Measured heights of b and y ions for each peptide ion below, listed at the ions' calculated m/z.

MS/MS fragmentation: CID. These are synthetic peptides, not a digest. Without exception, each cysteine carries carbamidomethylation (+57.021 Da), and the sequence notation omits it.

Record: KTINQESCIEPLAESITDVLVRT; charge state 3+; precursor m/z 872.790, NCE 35
276.167: 13 y2
293.171: 1 b5++
294.197: 1 y5++
343.234: 1 b3
375.235: 13 y3
401.209: 1 b7++
402.235: 1 y7++
457.277: 1 b4
481.224: 1 b8++
488.319: 15 y4
502.293: 1 y9++
537.766: 2 b9++
585.336: 2 b5
587.388: 5 y5
602.287: 10 b10++
602.333: 10 y11++
650.814: 3 b11++
702.414: 16 y6
707.356: 15 b12++
707.401: 15 y13++
714.378: 2 b6
742.874: 22 b13++
771.922: 3 y14++
801.410: 2 b7
803.462: 32 y7
807.396: 27 b14++
828.464: 5 y15++
850.912: 21 b15++
907.454: 31 b16++
908.480: 8 y16++
916.546: 7 y8
951.996: 1 y17++
957.977: 37 b17++
961.441: 2 b8
1003.578: 9 y9
1015.491: 18 b18++
1016.517: 7 y18++
1065.025: 48 b19++
1074.525: 7 b9
1080.546: 1 y19++
1121.567: 67 b20++
1132.621: 6 y10
1137.568: 1 y20++
1171.101: 100 b21++
1194.110: 1 y21++
1203.567: 25 b10
1203.658: 25 y11
1244.634: 1 y22++
1249.152: 4 b22++
1300.620: 1 b11
1316.742: 1 y12
1413.704: 4 b12
1413.795: 4 y13
1484.741: 1 b13
1542.837: 1 y14
1613.784: 1 b14
1700.816: 1 b15
1815.952: 1 y16

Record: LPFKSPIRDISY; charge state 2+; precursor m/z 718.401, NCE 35
211.144: 3 b2
269.113: 5 y2
358.213: 14 b3
382.197: 1 y3
392.242: 1 b7++
432.235: 1 y7++
470.292: 2 b8++
475.751: 1 y8++
486.307: 26 b4
497.224: 1 y4
527.806: 42 b9++
539.798: 8 y9++
573.340: 13 b5
584.348: 51 b10++
613.332: 19 y10++
627.864: 64 b11++
653.325: 10 y5
661.859: 74 y11++
670.392: 3 b6
766.409: 3 y6
783.476: 3 b7
863.462: 78 y7
939.577: 3 b8
950.494: 100 y8
1054.604: 6 b9
1078.589: 25 y9
1167.688: 6 b10
1225.658: 16 y10
1254.720: 2 b11
1322.710: 1 y11

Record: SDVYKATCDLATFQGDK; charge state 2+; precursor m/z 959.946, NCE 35
302.135: 7 b3
319.161: 5 y3
440.232: 1 y8++
447.220: 10 y4
463.208: 1 b8++
465.198: 10 b4
577.263: 3 b10++
593.293: 7 b5
594.288: 21 y5
612.782: 1 b11++
663.306: 2 b12++
664.330: 23 b6
695.336: 36 y6
727.851: 48 y13++
736.840: 6 b13++
765.378: 13 b7
766.373: 36 y7
800.869: 17 b14++
809.383: 43 y14++
829.380: 5 b15++
858.917: 48 y15++
879.457: 53 y8
886.893: 16 b16++
916.430: 27 y16++
925.408: 15 b8
994.484: 22 y9
1040.435: 29 b9
1153.519: 11 b10
1154.515: 42 y10
1224.557: 22 b11
1255.562: 71 y11
1325.604: 11 b12
1326.599: 100 y12
1454.694: 22 y13
1472.673: 9 b13
1600.731: 7 b14
1617.758: 3 y14
1657.753: 1 b15
1716.826: 1 y15
1772.780: 9 b16

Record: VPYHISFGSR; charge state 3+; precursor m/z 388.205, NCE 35
131.579: 1 y2++
160.090: 1 y3++
175.119: 2 y1
197.128: 11 b2
233.624: 6 y4++
249.129: 3 b4++
262.151: 3 y2
277.140: 5 y5++
305.671: 9 b5++
319.172: 22 y3
333.682: 13 y6++
349.187: 59 b6++
360.192: 1 b3
402.212: 23 y7++
422.721: 5 b7++
451.232: 1 b8++
466.241: 40 y4
483.743: 100 y8++
494.748: 1 b9++
497.251: 31 b4
553.273: 40 y5
610.335: 4 b5
666.357: 11 y6
697.367: 3 b6
803.416: 5 y7
844.435: 1 b7
966.479: 1 y8

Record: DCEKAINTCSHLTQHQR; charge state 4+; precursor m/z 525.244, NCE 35
152.092: 1 y2++
175.119: 2 y1
190.103: 1 y4+++
220.622: 3 y3++
267.105: 1 b4++
276.065: 20 b2
302.623: 1 b5++
303.178: 9 y2
307.167: 2 y7+++
335.175: 4 y5++
336.177: 6 y8+++
359.165: 5 b6++
389.521: 5 y9+++
391.717: 9 y6++
405.107: 7 b3
416.187: 6 b7++
423.204: 26 y10+++
439.517: 5 b11+++
440.236: 17 y3
460.246: 15 y7++
461.218: 28 y11+++
466.711: 13 b8++
503.762: 42 y8++
510.894: 8 b13+++
522.592: 1 y13+++
533.202: 7 b4
553.580: 3 b14+++
565.290: 28 y14+++
568.295: 8 y4
583.778: 38 y9++
604.240: 30 b5
634.302: 84 y10++
658.772: 7 b11++
661.648: 12 y16+++
669.343: 12 y5
691.323: 100 y11++
715.314: 6 b12++
717.324: 17 b6
747.865: 5 y12++
765.837: 3 b13++
782.427: 4 y6
783.384: 17 y13++
829.867: 4 b14++
831.367: 9 b7
847.431: 1 y14++
898.396: 1 b15++
919.486: 1 y7
932.414: 2 b8
962.425: 1 b16++
1006.518: 1 y8
1092.445: 1 b9
1179.477: 1 b10